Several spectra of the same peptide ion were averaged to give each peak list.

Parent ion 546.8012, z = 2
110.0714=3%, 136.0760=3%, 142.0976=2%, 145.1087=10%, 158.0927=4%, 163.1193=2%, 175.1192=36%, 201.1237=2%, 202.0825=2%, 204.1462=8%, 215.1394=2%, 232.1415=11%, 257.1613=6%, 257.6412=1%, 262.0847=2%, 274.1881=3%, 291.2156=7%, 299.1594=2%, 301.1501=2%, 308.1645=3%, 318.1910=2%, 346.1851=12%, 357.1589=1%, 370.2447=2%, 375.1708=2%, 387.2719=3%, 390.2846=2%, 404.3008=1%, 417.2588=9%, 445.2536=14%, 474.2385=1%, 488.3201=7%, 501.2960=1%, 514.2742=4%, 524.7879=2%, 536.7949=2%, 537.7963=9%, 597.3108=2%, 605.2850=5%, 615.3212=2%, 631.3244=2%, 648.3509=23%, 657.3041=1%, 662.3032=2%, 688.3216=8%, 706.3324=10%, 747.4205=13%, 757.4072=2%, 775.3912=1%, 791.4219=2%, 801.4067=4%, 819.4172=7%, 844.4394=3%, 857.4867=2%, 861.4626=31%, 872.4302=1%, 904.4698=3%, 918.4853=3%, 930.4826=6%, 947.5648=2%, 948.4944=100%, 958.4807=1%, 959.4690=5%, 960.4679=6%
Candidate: (+144.10)-SNVC(+57.02)TLVR
Certainty: 99%
Other contenders: none
Theoretical neutral mass: 1091.5879 Da
Bonds covered: 7 of 7
Order not shown by the fragments: none
Fragment matches: 145.1087: intact tag | 158.0927: y1-17 | 175.1192: y1 | 204.1462: a1 | 215.1394: TL internal | 232.1415: b1 | 257.1613: y2-17 | 262.0847: C(+57.02)T internal | 274.1881: y2 | 318.1910: a2 | 346.1851: b2 | 357.1589: C(+57.02)TL-18 internal | 370.2447: y3-17 | 375.1708: C(+57.02)TL internal | 387.2719: y3 | 417.2588: a3 | 445.2536: b3 | 474.2385: VC(+57.02)TL internal | 488.3201: y4 | 537.7963: precursor-18(2+) | 605.2850: b4 | 631.3244: y5-17 | 648.3509: y5 | 688.3216: b5-18 | 706.3324: b5 | 747.4205: y6 | 791.4219: a6 | 801.4067: b6-18 | 819.4172: b6 | 844.4394: y7-17 | 861.4626: y7 | 918.4853: b7

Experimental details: Sample: Plasmodium falciparum. How were the ions fragmented? By HCD.